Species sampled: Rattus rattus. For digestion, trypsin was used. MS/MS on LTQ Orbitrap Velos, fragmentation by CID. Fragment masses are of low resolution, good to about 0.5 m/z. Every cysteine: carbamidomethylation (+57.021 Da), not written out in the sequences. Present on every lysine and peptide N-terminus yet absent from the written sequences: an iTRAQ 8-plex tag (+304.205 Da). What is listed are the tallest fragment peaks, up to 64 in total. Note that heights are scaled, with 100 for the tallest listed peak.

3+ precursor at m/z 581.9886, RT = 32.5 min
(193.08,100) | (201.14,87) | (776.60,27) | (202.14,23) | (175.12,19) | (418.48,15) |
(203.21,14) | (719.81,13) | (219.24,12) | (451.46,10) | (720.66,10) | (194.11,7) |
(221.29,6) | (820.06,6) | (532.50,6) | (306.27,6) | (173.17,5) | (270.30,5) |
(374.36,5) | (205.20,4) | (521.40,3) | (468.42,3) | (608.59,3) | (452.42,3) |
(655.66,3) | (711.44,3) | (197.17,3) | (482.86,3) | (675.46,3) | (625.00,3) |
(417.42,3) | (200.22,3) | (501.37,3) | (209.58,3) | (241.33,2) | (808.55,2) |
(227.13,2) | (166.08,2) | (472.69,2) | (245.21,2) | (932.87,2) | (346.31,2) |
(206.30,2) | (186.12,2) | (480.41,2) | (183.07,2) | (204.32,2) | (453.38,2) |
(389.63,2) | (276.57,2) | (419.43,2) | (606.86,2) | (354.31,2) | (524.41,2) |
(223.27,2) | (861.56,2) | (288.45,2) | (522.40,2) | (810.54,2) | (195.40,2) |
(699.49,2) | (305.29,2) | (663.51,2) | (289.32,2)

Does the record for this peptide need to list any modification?
No reportable modification.

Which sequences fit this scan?
LNKTDEEISS
Probability: 98%

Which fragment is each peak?
193.08 y2 | 306.27 y3 | 418.48 b1 | 532.50 b2 | 719.81 b7^2+ | 776.60 b8^2+ | 175.12 y2-H2O | 419.43 b1 13C

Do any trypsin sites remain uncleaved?
1 skipped, after K3.

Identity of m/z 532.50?
At m/z 532.50 the ion is b2, which denotes the first 2 residues (LN), charge 1+.